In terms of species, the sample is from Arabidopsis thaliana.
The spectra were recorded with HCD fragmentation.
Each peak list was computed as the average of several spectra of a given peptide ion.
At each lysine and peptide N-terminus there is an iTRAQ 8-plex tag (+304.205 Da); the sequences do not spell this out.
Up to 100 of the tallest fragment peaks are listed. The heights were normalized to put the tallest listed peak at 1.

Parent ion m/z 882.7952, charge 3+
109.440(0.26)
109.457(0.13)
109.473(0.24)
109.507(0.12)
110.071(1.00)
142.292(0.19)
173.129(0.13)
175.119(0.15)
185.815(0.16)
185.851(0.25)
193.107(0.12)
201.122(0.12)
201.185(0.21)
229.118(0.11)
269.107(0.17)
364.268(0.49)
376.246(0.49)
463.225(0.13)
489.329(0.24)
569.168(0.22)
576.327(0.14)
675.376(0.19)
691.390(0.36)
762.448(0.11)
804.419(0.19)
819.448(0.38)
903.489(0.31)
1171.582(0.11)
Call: ALSDAGLTVEDVHMVEVIGSGSR, 99%
Modified residues: only the fixed ones; Elemental formula: C105[13C]7H188N31[15N]O39S; Residues the ladder does not order: S3-D4, A5-G6, L7-V12, H13-M14, V17-I18, G19-S22
Fragment annotation:
- 175.119: y1+ +R
- 463.225: y5+
- 675.376: y7+ +VI
- 804.419: y8+ +E
- 903.489: y9+ +V
- 1171.582: y11+ +HM
- 376.246: b1+ +A
- 489.329: b2+ +L
- 691.390: b4+ +SD
- 819.448: b6+ +AG
- 173.129: int(LS-CO)
- 201.122: int(LS)
- 229.118: int(VE)
- 269.107: int(HM)
- 110.071: imm H